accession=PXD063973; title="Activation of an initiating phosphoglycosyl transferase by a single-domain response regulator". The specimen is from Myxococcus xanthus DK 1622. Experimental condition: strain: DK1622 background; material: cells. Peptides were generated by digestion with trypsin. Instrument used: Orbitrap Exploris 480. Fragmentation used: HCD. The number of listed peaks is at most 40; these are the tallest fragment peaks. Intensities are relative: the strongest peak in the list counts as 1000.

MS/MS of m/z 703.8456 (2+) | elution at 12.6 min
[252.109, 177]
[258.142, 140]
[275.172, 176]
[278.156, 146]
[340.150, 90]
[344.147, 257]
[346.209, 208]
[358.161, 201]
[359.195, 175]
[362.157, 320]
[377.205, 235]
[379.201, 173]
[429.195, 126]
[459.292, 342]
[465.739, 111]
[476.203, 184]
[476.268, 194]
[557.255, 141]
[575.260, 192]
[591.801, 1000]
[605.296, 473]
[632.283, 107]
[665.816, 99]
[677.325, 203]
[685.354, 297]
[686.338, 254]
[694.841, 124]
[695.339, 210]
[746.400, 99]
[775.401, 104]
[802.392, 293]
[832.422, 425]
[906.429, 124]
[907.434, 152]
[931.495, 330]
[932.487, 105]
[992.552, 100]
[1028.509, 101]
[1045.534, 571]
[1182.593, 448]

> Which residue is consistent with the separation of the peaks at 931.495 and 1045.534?
The spacing comes out at 114.039. That corresponds to asparagine (N), residue mass 114.043.

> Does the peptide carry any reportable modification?
No modification to report.

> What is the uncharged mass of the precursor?
Neutral mass: 1405.677 Da; formula: (m/z − 1.00728) × 2.

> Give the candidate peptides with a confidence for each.
SHHNVGGLPETMK - 0.99

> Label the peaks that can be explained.
* 591.801 = y11(2+)
* 1045.534 = y10
* 605.296 = y5
* 1182.593 = y11
* 832.422 = y8
* 931.495 = y9
* 362.157 = b3
* 802.392 = b8
* 344.147 = b3-18
* 695.339 = precursor-17(2+)
* 575.260 = b5
* 476.203 = b4
* 252.109 = internal HN
* 379.201 = y3
* 278.156 = y2
* 557.255 = b5-18
* 694.841 = precursor-18(2+)
* 632.283 = b6
* 775.401 = y7

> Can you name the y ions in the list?
y2, y3, y5, y7, y8, y9, y10 and y11.

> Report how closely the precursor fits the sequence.
By calculation the m/z is 703.8459, which means an error of -0.4 ppm.

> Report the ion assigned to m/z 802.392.
What appears at m/z 802.392 is b8, namely the first 8 residues (SHHNVGGL), charge 1+.

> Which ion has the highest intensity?
The signal at m/z 591.801 corresponds to y11(2+), namely the last 11 residues (HNVGGLPETMK), charge 2+.